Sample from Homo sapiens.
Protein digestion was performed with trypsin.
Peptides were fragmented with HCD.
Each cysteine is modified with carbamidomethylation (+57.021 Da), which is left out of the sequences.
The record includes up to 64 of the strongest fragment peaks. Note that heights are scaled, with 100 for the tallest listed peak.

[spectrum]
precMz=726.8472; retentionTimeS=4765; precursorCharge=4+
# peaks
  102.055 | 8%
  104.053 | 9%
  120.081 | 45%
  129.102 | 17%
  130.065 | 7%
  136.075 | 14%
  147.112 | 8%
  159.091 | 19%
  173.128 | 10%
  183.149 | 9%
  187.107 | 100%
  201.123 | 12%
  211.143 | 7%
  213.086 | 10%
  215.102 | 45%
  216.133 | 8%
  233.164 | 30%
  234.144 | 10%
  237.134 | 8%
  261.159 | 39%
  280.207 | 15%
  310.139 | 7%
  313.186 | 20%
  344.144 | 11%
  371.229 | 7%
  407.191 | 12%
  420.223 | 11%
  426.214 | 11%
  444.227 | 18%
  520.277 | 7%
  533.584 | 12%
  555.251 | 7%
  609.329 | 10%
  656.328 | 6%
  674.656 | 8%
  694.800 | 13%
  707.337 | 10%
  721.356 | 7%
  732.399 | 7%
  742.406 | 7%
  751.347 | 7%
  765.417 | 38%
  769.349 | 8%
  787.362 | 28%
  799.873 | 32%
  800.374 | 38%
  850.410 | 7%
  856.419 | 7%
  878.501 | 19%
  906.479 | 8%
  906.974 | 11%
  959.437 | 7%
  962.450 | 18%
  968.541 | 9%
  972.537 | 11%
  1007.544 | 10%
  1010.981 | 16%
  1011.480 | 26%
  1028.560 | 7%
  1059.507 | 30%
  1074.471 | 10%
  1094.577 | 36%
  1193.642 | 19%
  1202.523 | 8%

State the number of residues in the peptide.
It has 24 residues.

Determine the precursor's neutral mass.
2903.360 Da = 4 × (m/z − 1.00728).

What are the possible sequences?
1. DVEPSKMPPPDLPLWQDCHELWSK: 99%

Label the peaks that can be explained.
E immonium	102.055
M immonium	104.053
y1-H2O	129.102
y1	147.112
W immonium	159.091
int LP-CO	183.149
a2	187.107
int LP	211.143
int PD	213.086
b2	215.102
y2-H2O	216.133
y2	234.144
int PPD	310.139
int PSK	313.186
b3	344.144
int PPPD	407.191
y3	420.223
int PSKM	444.227
int PPPDL	520.277
y12 3+	533.584
b6	656.328
y10 2+	694.800
y11 2+	751.347
b7-H2O	769.349
b7	787.362
y12 2+	799.873
y12 2+ iso1	800.374
y13 2+	856.419
y7	959.437
y15 2+	962.450
y16 2+	1010.981
y16 2+ iso1	1011.480
y17 2+	1059.507
y8	1074.471
y9	1202.523

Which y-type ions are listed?
y1, y2, y3, y7, y8, y9, y10, y11, y12, y13, y15, y16 and y17.

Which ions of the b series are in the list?
b2, b3, b6 and b7.

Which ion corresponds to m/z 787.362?
For m/z 787.362, the assignment is b7: the first 7 residues (DVEPSKM), charge 1+.